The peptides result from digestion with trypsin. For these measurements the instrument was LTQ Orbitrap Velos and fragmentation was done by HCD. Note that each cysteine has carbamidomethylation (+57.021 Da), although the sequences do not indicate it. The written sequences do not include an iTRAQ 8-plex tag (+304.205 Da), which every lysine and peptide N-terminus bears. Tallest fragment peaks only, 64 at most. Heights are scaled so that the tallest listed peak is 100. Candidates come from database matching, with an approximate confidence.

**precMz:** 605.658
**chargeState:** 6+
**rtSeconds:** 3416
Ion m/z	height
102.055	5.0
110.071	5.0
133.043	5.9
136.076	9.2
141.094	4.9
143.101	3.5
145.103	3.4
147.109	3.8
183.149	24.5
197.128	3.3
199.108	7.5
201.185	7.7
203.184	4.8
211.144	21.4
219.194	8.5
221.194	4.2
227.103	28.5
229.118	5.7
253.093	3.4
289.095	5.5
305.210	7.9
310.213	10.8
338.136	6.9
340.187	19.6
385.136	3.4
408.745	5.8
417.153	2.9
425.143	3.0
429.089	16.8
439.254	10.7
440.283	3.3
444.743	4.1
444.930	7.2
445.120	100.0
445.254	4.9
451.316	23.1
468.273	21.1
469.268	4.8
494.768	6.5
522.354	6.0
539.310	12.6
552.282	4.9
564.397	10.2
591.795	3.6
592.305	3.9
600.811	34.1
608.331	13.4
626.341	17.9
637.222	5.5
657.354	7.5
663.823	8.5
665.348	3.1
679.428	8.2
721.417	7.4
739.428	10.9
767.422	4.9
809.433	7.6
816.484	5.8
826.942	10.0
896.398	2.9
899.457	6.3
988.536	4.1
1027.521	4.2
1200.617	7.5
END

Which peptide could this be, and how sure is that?
  YASICQQNGIVPIVEPEILPDGDHDLK (almost certain)

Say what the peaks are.
451.316 y1+, 564.397 y2+, 679.428 y3+, 816.484 y4+, 408.745 y4++, 988.536 y6+, 494.768 y6++, 552.282 y7++, 1200.617 y8+, 600.811 y8++, 657.354 y9++, 826.942 y12++, 665.348 y15+++, 468.273 b1+, 539.310 b2+, 626.341 b3+, 739.428 b4+, 899.457 b5+, 1027.521 b6+, 591.795 y8-H2O++, 592.305 y8-NH3++, 608.331 b3-H2O+, 721.417 b4-H2O+, 440.283 a1+, 310.213 internal-IVP, 340.187 internal-PEI, 385.136 internal-PDGD, 417.153 internal-CQQ, 425.143 internal-DGDH, 439.254 internal-PIVE, 637.222 internal-PDGDHD, 102.055 imm. E, 110.071 imm. H, 133.043 imm. C(cam), 136.076 imm. Y, 305.210 tag ion, 469.268 b1+ isotope